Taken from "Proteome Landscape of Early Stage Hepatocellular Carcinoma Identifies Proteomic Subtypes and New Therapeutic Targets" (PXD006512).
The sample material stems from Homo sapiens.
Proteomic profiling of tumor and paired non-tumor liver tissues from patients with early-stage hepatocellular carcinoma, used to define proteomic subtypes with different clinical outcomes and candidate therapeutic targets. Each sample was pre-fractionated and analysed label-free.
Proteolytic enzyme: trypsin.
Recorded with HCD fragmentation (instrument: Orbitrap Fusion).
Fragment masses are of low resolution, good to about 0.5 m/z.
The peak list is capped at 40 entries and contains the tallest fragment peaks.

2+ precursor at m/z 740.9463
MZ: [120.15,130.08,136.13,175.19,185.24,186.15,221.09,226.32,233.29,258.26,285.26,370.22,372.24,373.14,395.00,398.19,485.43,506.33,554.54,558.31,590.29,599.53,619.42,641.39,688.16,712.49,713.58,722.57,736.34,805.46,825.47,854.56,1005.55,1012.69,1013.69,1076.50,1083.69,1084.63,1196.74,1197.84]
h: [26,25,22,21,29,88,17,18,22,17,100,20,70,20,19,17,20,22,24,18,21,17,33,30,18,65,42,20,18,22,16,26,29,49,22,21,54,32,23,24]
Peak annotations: 372.24 [y3], 485.43 [y4], 854.56 [y7], 1012.69 [y9], 1083.69 [y10], 1196.74 [y11], 186.15 [b2], 285.26 [b3], 398.19 [b4], 130.08 [y1-17], 258.26 [y2-17], 370.22 [a4], 712.49 [a8], 373.14 [y3 iso1], 1013.69 [y9 iso1], 1084.63 [y10 iso1]
Potential peptides:
#1 ANVIASALAK[Carbamidomethyl]IPQK	likely, 70%
#2 other	long shot, 30%
Observed mass: 1479.878 Da